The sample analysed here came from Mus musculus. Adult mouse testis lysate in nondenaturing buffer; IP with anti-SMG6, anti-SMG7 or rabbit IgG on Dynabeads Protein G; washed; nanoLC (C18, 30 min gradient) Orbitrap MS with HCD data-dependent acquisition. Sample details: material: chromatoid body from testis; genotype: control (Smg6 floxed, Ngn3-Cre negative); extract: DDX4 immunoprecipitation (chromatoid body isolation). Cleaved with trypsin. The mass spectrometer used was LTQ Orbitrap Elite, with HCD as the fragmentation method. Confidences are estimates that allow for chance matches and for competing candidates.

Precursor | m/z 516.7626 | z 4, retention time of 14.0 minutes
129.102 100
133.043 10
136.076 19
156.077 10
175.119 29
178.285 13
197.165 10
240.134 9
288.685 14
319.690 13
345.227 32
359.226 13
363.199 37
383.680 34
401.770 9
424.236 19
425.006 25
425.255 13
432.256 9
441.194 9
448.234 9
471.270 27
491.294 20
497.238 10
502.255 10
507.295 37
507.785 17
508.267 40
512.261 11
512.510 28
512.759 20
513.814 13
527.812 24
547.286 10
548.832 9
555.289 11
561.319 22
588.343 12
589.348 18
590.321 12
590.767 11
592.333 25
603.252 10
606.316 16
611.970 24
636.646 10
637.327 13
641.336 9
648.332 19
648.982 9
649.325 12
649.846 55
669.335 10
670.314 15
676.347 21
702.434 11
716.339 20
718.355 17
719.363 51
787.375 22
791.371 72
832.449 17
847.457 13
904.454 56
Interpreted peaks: imm. C(cam) 133.043, y1 175.119, b5^2 319.690, y3 363.199, y6^2 383.680, y7^2 441.194, b8^2 471.270, y4 491.294, precursor-H2O^4 512.261, precursor-NH3^4 512.510, precursor-NH3^4 M+1 512.759, b9^2 527.812, y10^2 590.767, b10^2 592.333, y5 606.316, y16^3 636.646, b11-NH3^2 641.336, b11^2 649.846, b13^2 787.375
Best hit: RPLRDFVGLEDC[+57.0215]DKSTR 99%
Chemical formula: C86H142N28O29S | Theoretical neutral mass: 2063.0218 Da | Share of listed intensity explained: 31% | Bond coverage: 11 of 16 | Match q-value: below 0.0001 | Protein match: Intraflagellar transport protein 140 homolog (Ift140, E9PY46) | Residues: 758-774 | Measured neutral mass: 2063.021 Da | Order not shown by the fragments: P2-D5, F6-V7, S15-T16
Probably mixed in: HGKAPILIATDVASR (3+), giving y4 432.256, y5 547.286, y6 648.332, y8 832.449